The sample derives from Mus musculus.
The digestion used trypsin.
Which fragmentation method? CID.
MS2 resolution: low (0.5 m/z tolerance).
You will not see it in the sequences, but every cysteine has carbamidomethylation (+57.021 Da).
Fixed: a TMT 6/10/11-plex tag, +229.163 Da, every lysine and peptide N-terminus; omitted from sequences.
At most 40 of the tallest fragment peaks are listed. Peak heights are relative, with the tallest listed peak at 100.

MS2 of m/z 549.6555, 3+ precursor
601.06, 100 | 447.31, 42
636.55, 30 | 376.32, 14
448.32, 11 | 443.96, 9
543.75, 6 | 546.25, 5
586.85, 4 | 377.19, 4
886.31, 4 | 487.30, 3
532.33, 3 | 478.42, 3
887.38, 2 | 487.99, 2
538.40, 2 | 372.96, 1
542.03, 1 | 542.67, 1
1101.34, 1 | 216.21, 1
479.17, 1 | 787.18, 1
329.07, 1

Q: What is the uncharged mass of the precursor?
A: 1645.945 Da. Working: subtract the proton mass 1.00728 from the m/z, then multiply by 3.

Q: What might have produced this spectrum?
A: WLEEVSQVAK
Confidence in the match: 99%

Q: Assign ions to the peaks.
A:
y1	376.32
y1 isotope	377.19
b5++	443.96
y2	447.31
y2 isotope	448.32
b6-H2O++	478.42
b6++	487.30
precursor-H2O+++	543.75
y3	546.25
b8++	601.06
b9++	636.55
b5	886.31
b5 isotope	887.38

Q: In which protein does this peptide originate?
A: Numb-like protein (Numbl, O08919), residues 416 to 425.